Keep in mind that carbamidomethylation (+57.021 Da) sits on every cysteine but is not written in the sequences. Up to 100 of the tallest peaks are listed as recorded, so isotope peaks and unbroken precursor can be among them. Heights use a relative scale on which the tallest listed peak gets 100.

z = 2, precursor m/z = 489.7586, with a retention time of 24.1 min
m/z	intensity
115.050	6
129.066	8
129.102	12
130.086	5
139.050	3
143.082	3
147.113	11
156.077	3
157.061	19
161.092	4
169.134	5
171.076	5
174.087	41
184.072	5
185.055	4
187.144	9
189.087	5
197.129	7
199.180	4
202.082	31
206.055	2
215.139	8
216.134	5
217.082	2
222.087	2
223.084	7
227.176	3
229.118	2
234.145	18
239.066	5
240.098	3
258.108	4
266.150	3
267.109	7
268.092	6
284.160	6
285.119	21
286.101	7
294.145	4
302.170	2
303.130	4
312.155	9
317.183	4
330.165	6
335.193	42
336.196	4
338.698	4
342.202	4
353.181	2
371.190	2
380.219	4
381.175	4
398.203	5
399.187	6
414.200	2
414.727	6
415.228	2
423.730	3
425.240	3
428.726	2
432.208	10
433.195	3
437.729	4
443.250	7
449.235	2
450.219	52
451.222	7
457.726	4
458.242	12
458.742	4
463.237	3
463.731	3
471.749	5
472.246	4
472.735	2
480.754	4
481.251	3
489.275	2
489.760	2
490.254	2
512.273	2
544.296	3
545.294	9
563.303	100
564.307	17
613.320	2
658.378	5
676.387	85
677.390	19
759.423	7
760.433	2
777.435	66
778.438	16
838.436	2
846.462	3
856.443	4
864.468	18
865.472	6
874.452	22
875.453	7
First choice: NSTLLDTSK
ID confidence: high
Modifications: none | Formula: C40H71N11O17 | Bonds covered: 8 of 8
Matched peaks:
y5 563.303
y6 676.387
y7 777.435
y4 450.219
y3 335.193
a2 174.087
b2 202.082
b3-H2O 285.119
y6 13C 677.390
y2 234.145
y8 864.468
y5 13C 564.307
y7 13C 778.438
y1-H2O 129.102
y1 147.113
y4-H2O 432.208
internal-TL-CO 187.144
internal-LDT-H2O 312.155
y5-H2O 545.294
internal-TL 215.139
y7-H2O 759.423
internal-TL-H2O 197.129
b3-NH3 286.101
internal-TLLD 443.250
y4 13C 451.222
internal-STL-H2O 284.160
internal-LDT 330.165
y8 13C 865.472
b4-NH3 399.187
y6-H2O 658.378
internal-ST-H2O 171.076
internal-ST 189.087
y1-NH3 130.086
b2-H2O 184.072
y2-H2O 216.134
b4-H2O 398.203
y6^2 338.698
y3 13C 336.196
b3 303.130
internal-LLD 342.202
y7-H2O^2 380.219
b2-NH3 185.055
y3-H2O 317.183
internal-ST-CO 161.092
internal-LL-CO 199.180
prec-H2O^2 480.754
prec-H2O^2 13C 481.251
y8-H2O 846.462
internal-LL 227.176
y8-H2O^2 423.730
y4-NH3 433.195
internal-LD 229.118
internal-STL 302.170
b5-NH3 512.273
internal-DT 217.082
prec^2 489.760
y7-H2O 13C 760.433

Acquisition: The sample: run type: standard. Fragment ions were generated by HCD. Material: synthetic peptides.